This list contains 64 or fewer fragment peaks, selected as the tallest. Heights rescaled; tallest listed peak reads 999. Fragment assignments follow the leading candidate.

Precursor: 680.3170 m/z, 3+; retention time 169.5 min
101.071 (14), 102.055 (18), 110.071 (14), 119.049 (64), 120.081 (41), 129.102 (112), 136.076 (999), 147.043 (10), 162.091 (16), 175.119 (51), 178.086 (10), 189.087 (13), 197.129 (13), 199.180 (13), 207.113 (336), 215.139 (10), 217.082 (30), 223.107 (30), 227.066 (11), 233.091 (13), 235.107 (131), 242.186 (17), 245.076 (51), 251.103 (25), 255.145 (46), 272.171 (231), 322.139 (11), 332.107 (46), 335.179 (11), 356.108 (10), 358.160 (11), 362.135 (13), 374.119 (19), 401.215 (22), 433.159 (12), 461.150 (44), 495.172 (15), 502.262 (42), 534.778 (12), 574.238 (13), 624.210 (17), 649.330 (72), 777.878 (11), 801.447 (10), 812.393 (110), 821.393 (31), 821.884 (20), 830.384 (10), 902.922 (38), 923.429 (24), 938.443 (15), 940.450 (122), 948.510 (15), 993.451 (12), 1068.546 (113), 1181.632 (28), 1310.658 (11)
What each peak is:
- 101.071: imm. Q
- 102.055: imm. E
- 120.081: imm. F
- 136.076: imm. Y
- 175.119: y1
- 189.087: internal SE-CO
- 207.113: a2
- 217.082: internal SE
- 223.107: internal YS-CO
- 227.066: internal ED-H2O
- 233.091: internal YS-H2O
- 235.107: b2
- 242.186: internal IK
- 245.076: internal ED
- 251.103: internal YS
- 255.145: y2-NH3
- 272.171: y2
- 322.139: internal AYS
- 332.107: internal SED
- 356.108: internal EDE-H2O
- 358.160: internal DEI
- 374.119: internal EDE
- 401.215: y3
- 461.150: internal SEDE
- 495.172: internal YSED
- 502.262: y4
- 534.778: y8 2+
- 649.330: y5
- 777.878: y12 2+
- 812.393: y6
- 821.393: y13 2+
- 902.922: y14 2+
- 923.429: y7-NH3
- 938.443: y15 2+
- 940.450: y7
- 1068.546: y8
- 1181.632: y9
Call: YAYSEDEIKQYFTEPR
Confidence in the match: confident
PTMs: none | Chemical formula: C93H131N21O31 | Bond coverage: 13 of 15 | Protein's organism: Bordetella bronchiseptica | Order not fixed by the main ion series: E5-E7

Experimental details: This sample is of Bordetella bronchiseptica origin. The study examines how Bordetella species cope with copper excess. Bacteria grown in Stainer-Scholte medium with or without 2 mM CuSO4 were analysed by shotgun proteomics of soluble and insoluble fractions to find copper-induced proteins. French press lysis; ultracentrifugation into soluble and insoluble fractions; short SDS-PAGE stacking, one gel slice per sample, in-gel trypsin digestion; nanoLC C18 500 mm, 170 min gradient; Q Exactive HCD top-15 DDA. The proteins were cleaved with trypsin. Spectrometer: Q Exactive.